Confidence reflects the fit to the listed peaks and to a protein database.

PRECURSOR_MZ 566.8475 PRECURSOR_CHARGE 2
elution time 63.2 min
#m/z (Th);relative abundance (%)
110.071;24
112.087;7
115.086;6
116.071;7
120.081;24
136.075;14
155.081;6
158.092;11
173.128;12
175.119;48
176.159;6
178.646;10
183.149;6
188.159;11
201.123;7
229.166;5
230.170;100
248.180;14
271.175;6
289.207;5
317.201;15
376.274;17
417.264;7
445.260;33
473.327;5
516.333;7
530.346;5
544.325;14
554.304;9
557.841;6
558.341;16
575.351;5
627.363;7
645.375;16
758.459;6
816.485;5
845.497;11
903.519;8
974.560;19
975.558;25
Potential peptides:
* [TMT6plex]-GASLLSLSR | probable
Molecular formula: C46[13C]4H90N13[15N]O15 | Calculated monoisotopic mass: 1131.6815 Da | Precursor error: -0.9 ppm | Bonds covered: 4 of 8 | Precursor neutral mass: 1131.680 Da
Fragment matches: 112.09 R-17 immonium, 158.09 y1-17, 175.12 y1, 230.17 whole tag, 417.26 a3, 445.26 b3, 530.35 a4, 557.84 precursor-18^2, 558.34 b4, 575.35 y5, 758.46 b6

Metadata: The material is from Bos taurus. Conditions of this sample: strain: Holstein; material: blood plasma. The sample was digested using trypsin. Mass spectrometer: Q Exactive Plus.